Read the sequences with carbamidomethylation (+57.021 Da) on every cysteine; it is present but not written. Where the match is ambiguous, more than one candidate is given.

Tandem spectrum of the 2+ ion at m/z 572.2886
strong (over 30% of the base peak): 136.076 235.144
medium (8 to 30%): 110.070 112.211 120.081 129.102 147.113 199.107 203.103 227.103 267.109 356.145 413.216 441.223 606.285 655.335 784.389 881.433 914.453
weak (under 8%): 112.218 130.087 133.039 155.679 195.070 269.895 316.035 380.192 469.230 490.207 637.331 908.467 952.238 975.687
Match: YVPEELHEK (prob. 0.99)
Calculated mass: 1142.5608 Da
Precursor mass error: +1.6 ppm
Backbone bonds with an ion: 5 of 8
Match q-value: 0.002
Order not fixed by the main ion series: Y1-V2, E5-L6, H7-E8
Peaks accounted for: Imm-H = 110.070 | y1-H2O = 129.102 | y1-NH3 = 130.087 | Imm-Y = 136.076 | y1 = 147.113 | int. PE-CO = 199.107 | int. PE = 227.103 | a2 = 235.144 | int. HE = 267.109 | int. PEE = 356.145 | int. ELH = 380.192 | y3 = 413.216 | y7++ = 441.223 | int. PEEL = 469.230 | int. PEELH = 606.285 | y5-H2O = 637.331 | y5 = 655.335 | y6 = 784.389 | y7 = 881.433

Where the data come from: Sample conditions: organism: Treponema pedis; material: cell pellet. Proteins were proteolysed with trypsin. The instrument in this experiment was Q Exactive.